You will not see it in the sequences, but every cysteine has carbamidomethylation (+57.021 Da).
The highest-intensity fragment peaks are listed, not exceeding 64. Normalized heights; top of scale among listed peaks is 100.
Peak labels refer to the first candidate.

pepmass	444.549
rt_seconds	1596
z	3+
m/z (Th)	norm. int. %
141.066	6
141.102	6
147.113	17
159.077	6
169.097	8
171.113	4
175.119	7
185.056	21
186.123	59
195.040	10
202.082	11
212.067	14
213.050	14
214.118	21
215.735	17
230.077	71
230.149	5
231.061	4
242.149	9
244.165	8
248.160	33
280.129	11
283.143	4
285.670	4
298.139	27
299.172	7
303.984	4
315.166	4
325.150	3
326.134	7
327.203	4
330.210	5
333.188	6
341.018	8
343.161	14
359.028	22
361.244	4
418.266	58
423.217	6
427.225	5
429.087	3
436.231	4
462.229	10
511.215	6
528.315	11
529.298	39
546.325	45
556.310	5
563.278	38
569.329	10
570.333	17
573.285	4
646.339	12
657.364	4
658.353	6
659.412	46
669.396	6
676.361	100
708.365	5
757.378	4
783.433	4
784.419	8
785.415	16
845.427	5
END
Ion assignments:
mz,ion
175.119,y1 +R
708.365,y5
845.427,y6 +H
423.217,y6^2
573.285,y9^2 +NSV
159.077,a2
Leading candidate: GENSVHEIQYR (confidence 60%); or other (confidence 40%)

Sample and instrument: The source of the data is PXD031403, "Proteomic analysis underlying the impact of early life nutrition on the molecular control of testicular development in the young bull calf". Sample: Bos taurus. Conditions of this sample: material: testes parenchyma. Proteins were cut into peptides with trypsin. The peptide ions were fragmented by HCD; the mass spectrometer was Q Exactive.